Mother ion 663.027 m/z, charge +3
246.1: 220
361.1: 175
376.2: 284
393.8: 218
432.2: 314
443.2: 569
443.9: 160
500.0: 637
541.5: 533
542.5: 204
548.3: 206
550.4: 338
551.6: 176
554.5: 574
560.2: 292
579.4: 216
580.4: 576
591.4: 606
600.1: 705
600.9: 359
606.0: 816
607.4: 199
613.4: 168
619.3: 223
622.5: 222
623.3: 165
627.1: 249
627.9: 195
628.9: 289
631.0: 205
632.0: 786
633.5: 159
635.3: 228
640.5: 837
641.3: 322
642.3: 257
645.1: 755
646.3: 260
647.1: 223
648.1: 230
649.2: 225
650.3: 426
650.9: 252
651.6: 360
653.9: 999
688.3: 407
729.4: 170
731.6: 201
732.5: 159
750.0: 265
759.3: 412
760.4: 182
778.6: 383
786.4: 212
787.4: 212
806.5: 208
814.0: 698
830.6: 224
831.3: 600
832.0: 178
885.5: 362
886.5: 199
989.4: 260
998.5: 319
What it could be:
1) [TMT6plex]-DTVQLVITEAQQADAR [probable, 90%]
Mods: a TMT 6/10/11-plex tag on the N-terminus
Molecular formula: C81[13C]4H144N23[15N]O30
Calculated monoisotopic mass: 1986.0585 Da
Share of listed intensity explained: 30%
Protein: Laminin subunit gamma-2 (Lamc2, Q61092)
Protein positions: 1070-1085
Precursor neutral mass: 1986.059 Da
Order not fixed by the main ion series: D1-L5, A15-R16
Marked peaks: 246.1 -> y2 | 361.1 -> y3 | 432.2 -> y4 | 560.2 -> y5 | 688.3 -> y6 | 759.3 -> y7 | 989.4 -> y9 | 786.4 -> b5 | 885.5 -> b6 | 998.5 -> b7 | 550.4 -> b8++ | 650.3 -> b10++ | 778.6 -> b12++ | 814.0 -> b13++ | 541.5 -> b8-H2O++ | 606.0 -> b9-H2O++ | 760.4 -> y7 13C | 886.5 -> b6 13C

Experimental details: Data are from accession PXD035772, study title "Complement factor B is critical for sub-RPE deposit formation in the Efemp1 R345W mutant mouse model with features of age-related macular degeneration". The sample was obtained from Mus musculus. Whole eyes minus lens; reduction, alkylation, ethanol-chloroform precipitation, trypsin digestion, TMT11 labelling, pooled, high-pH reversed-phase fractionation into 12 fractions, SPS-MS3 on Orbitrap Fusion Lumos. Cleavage enzyme: trypsin. Instrument: Orbitrap Fusion Lumos (fragmentation by CID). The fragment scans are low resolution (about ±0.5 m/z).